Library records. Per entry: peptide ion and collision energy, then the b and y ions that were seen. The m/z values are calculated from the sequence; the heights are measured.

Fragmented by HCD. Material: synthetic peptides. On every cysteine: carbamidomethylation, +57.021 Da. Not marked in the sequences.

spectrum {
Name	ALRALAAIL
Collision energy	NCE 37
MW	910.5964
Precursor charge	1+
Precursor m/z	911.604
(185.128,77%) b2,
(245.186,12%) y2,
(341.230,100%) b3,
(412.267,25%) b4,
(525.351,23%) b5,
(596.388,32%) b6,
(667.425,65%) b7,
(727.482,22%) y7,
(780.509,26%) b8
}

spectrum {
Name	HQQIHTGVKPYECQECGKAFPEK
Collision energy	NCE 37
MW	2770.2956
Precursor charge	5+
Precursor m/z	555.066
(147.113,56%) y1,
(266.125,32%) b2,
(276.155,14%) y2,
(322.667,27%) b5++,
(373.208,100%) y3,
(394.183,33%) b3,
(401.701,13%) b7++,
(430.563,5%) b11+++,
(451.236,25%) b8++,
(468.734,5%) y8++,
(507.267,47%) b4,
(515.283,10%) b9++,
(520.277,27%) y4,
(526.921,16%) b13+++,
(591.314,22%) y5,
(612.621,9%) b15+++,
(644.326,14%) b5,
(645.341,7%) b11++,
(677.300,7%) y11++,
(709.862,12%) b12++,
(719.409,6%) y6,
(776.430,14%) y7,
(789.878,6%) b13++,
(853.907,7%) b14++,
(871.879,10%) y14++,
(901.464,16%) b8,
(918.428,11%) b15++,
(936.461,7%) y8,
(1065.503,5%) y9
}

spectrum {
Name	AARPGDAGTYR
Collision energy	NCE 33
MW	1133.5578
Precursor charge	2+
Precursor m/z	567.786
(143.081,2%) b2,
(175.119,5%) y1,
(299.183,7%) b3,
(418.698,4%) y8++,
(496.749,1%) y9++,
(567.289,20%) y5,
(568.284,100%) b6,
(696.342,1%) b8,
(739.337,1%) y7,
(797.390,3%) b9,
(836.390,16%) y8,
(960.453,2%) b10
}

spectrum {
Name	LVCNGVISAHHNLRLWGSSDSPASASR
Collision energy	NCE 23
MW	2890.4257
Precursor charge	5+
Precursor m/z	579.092
(175.119,6%) y1,
(210.614,9%) y4++,
(213.160,29%) b2,
(262.151,8%) y2,
(294.659,100%) y6++,
(333.188,21%) y3,
(338.175,12%) y7++,
(373.190,9%) b3,
(420.220,89%) y4,
(487.233,8%) b4,
(491.257,46%) y5,
(526.271,4%) b10++,
(544.255,11%) b5,
(588.310,41%) y6,
(614.306,5%) y17+++,
(643.323,9%) b6,
(643.341,9%) b17+++,
(660.813,5%) y13++,
(672.351,5%) b18+++,
(675.342,8%) y7,
(701.362,9%) b19+++,
(708.364,5%) b13++,
(712.682,12%) y20+++,
(738.863,5%) y14++,
(739.704,36%) b20+++,
(750.377,24%) y21+++,
(768.715,64%) b21+++,
(802.407,5%) y23+++
}

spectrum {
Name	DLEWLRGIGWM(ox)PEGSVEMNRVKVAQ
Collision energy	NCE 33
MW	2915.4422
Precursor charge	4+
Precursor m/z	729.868
(147.076,55%) y1,
(159.095,26%) Imm-W,
(218.114,15%) y2,
(229.118,100%) b2,
(317.182,4%) y3,
(358.161,11%) b3,
(445.277,4%) y4,
(492.269,2%) b8++,
(515.268,18%) y14+++,
(520.780,1%) b9++,
(537.790,1%) y9++,
(544.240,1%) b4,
(564.280,4%) y15+++,
(587.324,2%) y10++,
(613.819,4%) b10++,
(630.840,3%) y11++,
(659.351,14%) y12++,
(687.337,7%) b11++,
(723.872,6%) y13++,
(754.049,2%) y20+++,
(772.398,64%) y14++,
(791.744,2%) y21+++,
(813.425,3%) b6,
(814.489,5%) y7,
(845.916,3%) y15++,
(853.770,4%) y22+++,
(870.447,4%) b7,
(896.784,2%) y23+++,
(945.530,5%) y8,
(983.531,5%) b8,
(1040.552,9%) b9,
(1074.572,4%) y9,
(1173.641,2%) y10,
(1226.632,3%) b10
}

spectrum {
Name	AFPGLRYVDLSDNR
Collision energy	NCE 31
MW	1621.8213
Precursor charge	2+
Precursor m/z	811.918
(175.119,10%) y1,
(219.113,4%) b2,
(289.162,100%) y2,
(373.187,1%) b4,
(404.189,1%) y3,
(486.271,1%) b5,
(491.221,2%) y4,
(569.286,1%) y9++,
(604.305,63%) y5,
(642.372,5%) b6,
(702.865,13%) y12++,
(719.332,4%) y6,
(776.399,1%) y13++,
(818.400,4%) y7,
(904.504,3%) b8,
(981.464,10%) y8,
(1019.531,61%) b9,
(1132.615,3%) b10,
(1219.647,2%) b11,
(1334.674,55%) b12,
(1448.717,3%) b13
}

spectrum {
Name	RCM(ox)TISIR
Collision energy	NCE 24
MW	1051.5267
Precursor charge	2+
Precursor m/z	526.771
(175.119,100%) y1,
(288.203,5%) y2,
(317.139,8%) b2,
(339.657,4%) b5++,
(383.173,8%) b6++,
(488.319,8%) y4,
(565.222,6%) b4,
(678.306,22%) b5,
(765.338,22%) b6,
(878.422,62%) b7,
(896.433,17%) y7
}

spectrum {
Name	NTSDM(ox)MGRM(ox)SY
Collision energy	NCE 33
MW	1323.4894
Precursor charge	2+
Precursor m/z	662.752
(182.081,45%) y1,
(216.098,100%) b2,
(269.113,22%) y2,
(416.149,11%) y3,
(418.157,14%) b4,
(629.271,97%) y5,
(760.312,69%) y6,
(907.347,56%) y7,
(1022.374,49%) y8,
(1109.406,90%) y9
}

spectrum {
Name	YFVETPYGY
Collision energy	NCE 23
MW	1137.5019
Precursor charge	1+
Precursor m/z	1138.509
(182.081,1%) y1,
(239.103,1%) y2,
(311.139,4%) b2,
(402.166,2%) y3,
(410.207,4%) b3,
(499.219,100%) y4,
(539.250,4%) b4,
(600.266,21%) y5,
(640.298,20%) b5,
(729.309,6%) y6,
(737.350,3%) b6,
(828.377,5%) y7,
(900.414,6%) b7,
(957.435,8%) b8,
(975.446,1%) y8
}

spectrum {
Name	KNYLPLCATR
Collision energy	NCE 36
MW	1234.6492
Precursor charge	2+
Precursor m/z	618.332
(175.119,7%) y1,
(243.145,7%) b2,
(276.167,1%) y2,
(347.204,2%) y3,
(359.189,1%) y6++,
(406.208,6%) b3,
(507.234,4%) y4,
(519.293,4%) b4,
(620.318,3%) y5,
(717.371,100%) y6,
(830.455,21%) y7,
(993.519,29%) y8,
(1107.562,30%) y9
}